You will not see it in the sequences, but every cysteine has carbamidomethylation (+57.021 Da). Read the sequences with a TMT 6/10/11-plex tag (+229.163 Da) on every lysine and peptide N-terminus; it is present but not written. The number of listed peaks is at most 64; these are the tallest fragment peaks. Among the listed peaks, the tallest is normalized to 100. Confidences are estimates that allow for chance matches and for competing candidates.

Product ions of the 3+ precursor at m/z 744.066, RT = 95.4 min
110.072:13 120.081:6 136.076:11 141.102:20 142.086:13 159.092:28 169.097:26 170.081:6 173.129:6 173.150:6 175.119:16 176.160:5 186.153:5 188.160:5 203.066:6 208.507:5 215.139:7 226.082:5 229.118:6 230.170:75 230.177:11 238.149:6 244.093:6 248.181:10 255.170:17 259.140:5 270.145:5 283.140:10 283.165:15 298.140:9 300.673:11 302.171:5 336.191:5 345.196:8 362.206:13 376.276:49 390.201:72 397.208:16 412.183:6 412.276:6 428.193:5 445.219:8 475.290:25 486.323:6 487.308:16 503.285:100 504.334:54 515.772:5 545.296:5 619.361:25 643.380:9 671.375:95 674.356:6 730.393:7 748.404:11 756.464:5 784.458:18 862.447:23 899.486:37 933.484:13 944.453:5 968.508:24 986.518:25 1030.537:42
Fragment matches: y1 +K (376.28) | y2 +Q (504.33) | y3 +D (619.36) | y4 +E (748.40) | y5 +N (862.45) | y6 +A (933.48) | y7 +P (1030.54) | y7²⁺ (515.77) | b1 +C (390.20) | b2 +I (503.29) | b4 +PA (671.38) | b5 +L (784.46) | b6 +D (899.49) | b7 +S (986.52) | y2-H2O (486.32) | y2-NH3 (487.31) | y4-H2O (730.39) | b7-H2O (968.51) | a1 (362.21) | a2 (475.29) | a4 (643.38) | a5 (756.46) | int. PA-CO (141.10) | int. PA (169.10) | int. DS (203.07) | int. LT (215.14) | int. NE-H2O (226.08) | int. LD (229.12) | int. NE (244.09) | int. TPA (270.15) | int. PAN (283.14) | int. SLT (302.17) | int. PALD (397.21) | int. PANE (412.18) | tag ion (230.17)
ID: CIPALDSLTPANEDQK [99%]
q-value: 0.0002
Protein: 60 kDa heat shock protein, mitochondrial (HSPD1, P10809)
Species: Homo sapiens
Precursor neutral mass: 2229.176 Da
Stretches of unproven order: P3-A4, L8-T9

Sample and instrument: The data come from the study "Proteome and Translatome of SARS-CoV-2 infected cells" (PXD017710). The specimen is from Homo sapiens. Conditions of this sample: run type: fraction series; material: cells; fraction: 5. Proteins were digested with trypsin. Instrument: Q Exactive HF, HCD.